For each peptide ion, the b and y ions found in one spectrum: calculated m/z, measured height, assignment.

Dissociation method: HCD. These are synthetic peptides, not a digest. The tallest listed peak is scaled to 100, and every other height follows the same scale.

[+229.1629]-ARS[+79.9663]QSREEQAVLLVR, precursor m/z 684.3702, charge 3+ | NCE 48
175.12 100 y1
274.19 9 y2
301.21 13 b1
387.27 9 y3
457.31 7 b2
500.36 10 y4
599.42 5 y5
670.46 11 y6
714.40 4 y12++
798.52 8 y7
927.56 6 y8
1056.60 4 y9

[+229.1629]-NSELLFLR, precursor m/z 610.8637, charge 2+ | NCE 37
175.12 64 y1
288.20 6 y2
344.21 14 b1
431.25 8 b2
435.27 7 y3
548.36 7 y4
560.29 52 b3
661.44 25 y5
673.37 91 b4
786.46 100 b5
790.48 8 y6
877.51 18 y7
933.52 50 b6
1046.61 18 b7

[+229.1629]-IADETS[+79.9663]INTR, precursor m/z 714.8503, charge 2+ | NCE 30
175.12 71 y1
276.17 38 y2
343.25 59 b1
390.21 18 y3
414.29 16 b2
503.29 37 y4
529.32 100 b3
658.36 45 b4
759.41 14 b5

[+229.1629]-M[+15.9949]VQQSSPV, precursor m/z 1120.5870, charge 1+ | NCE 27
215.14 2 y2
377.21 14 b1
476.27 21 b2
604.33 28 b3
645.32 3 y6
732.39 31 b4
819.42 39 b5
906.46 100 b6

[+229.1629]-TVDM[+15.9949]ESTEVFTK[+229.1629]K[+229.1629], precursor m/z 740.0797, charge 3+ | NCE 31
331.22 33 b1
367.27 11 y2++
376.28 48 y1
417.79 26 y3++
430.29 26 b2
491.33 44 y4++
540.86 63 y5++
545.31 100 b3
605.38 22 y6++
655.91 19 y7++
692.35 7 b4
733.53 15 y2
763.95 15 y9++
834.58 30 y3
837.46 59 y10++
894.98 19 y11++
908.42 7 b6
921.98 15 b12++
944.51 15 y12++
981.65 48 y4
1080.72 15 y5
1138.51 30 b8
1209.76 7 y6
1237.58 11 b9

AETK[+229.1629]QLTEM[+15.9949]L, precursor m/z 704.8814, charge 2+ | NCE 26
279.14 52 y2
408.18 21 y3
509.23 21 y4
565.82 16 b8++
622.31 14 y5
639.33 60 b9++
659.39 21 b4
787.45 21 b5
900.54 100 b6
1001.58 86 b7
1130.63 75 b8